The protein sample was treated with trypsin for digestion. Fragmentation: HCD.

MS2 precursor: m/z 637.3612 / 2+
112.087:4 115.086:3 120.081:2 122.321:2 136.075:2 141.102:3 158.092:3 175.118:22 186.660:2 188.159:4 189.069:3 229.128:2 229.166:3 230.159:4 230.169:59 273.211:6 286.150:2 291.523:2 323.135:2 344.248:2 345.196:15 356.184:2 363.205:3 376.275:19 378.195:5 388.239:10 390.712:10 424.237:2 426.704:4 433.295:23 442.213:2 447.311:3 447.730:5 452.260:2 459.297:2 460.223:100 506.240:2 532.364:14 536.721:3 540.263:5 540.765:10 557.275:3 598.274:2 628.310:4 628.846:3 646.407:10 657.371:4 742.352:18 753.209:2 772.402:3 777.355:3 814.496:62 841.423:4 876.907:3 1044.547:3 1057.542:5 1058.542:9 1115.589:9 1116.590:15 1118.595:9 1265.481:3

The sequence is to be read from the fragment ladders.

The neutral mass calculated from the precursor m/z 637.3612 and charge 2+ is 1272.708 Da.

y-ion ladder, read starting at the C-terminus, from H2O plus a proton (19.018):
y1 376.275: +357.257 = K(+229.16)
y2 433.295: +57.020 = G
y3 532.364: +99.069 = V
y4 646.407: +114.043 = N
y6 814.496: +168.089 = perhaps A + P (order unknown)
Mass difference, last y ion to MH+: 459.22 = a mass that would fit D + D, after taking off the terminal +229.16

Take a proton (1.007) as the start and read the b series from the N-terminus:
b1 345.196: +344.189 = D with the terminal +229.16
b2 460.223: +115.027 = D
b3 557.275: +97.052 = P
b4 628.310: +71.035 = A
b5 742.352: +114.042 = N
b6 841.423: +99.071 = V
MH+ - H2O - last b ion: 414.28 = perhaps G + K(+229.16) (order unknown)

Peptide matched to the spectrum: (tmt)-DDPANVGK(tmt), computed mass 1272.708 Da.

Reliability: almost certain
Fragment ions: 460.223 b2, 814.496 y6, 230.169 intact tag, 433.295 y2, 376.275 y1, 742.352 b5, 345.196 b1, 532.364 y3, 646.407 y4, 841.423 b6, 628.310 b4, 557.275 b3, 628.846 p-17^2, 442.213 b2-18